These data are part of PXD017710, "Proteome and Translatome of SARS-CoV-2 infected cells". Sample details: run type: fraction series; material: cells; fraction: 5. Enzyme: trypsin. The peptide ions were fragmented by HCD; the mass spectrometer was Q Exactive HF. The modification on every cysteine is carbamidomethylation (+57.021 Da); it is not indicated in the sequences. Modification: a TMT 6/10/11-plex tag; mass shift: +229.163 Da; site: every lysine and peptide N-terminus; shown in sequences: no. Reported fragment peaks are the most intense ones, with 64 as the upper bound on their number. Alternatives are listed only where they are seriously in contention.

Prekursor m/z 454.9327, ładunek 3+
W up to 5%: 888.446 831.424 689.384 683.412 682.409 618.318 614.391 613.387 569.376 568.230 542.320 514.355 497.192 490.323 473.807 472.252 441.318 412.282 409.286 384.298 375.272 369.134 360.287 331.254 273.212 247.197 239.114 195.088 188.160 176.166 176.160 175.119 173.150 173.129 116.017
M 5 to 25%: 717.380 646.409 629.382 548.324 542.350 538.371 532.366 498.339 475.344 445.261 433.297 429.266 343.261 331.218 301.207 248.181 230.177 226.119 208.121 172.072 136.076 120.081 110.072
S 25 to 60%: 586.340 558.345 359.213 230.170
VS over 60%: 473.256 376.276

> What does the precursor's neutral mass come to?
Take the m/z, subtract 1.00728, multiply what remains by 3, and you get 1361.776 Da.

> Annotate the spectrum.
172.07: int. NG, 230.17: intact tag, 331.22: a_1+, 359.21: b_1+, 376.28: y_1+, 445.26: a_2+, 473.26: b_2+, 475.34: y_2+, 514.36: y_3-H2O+, 532.37: y_3+, 558.35: a_3+, 586.34: b_3+, 629.38: y_4-NH3+, 646.41: y_4+, 689.38: a_4+, 717.38: b_4+, 831.42: b_5+, 888.45: b_6+

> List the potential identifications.
ENLMNGVK
Estimated probability: 0.99

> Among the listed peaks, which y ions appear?
y1, y2, y3 and y4.

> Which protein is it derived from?
Sulfotransferase 1E1 (SULT1E1, P49888), residues 86 to 93.

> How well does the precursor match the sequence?
Theoretical m/z = 454.9320, thus error = +1.5 ppm.

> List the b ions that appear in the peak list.
b1, b2, b3, b4, b5 and b6.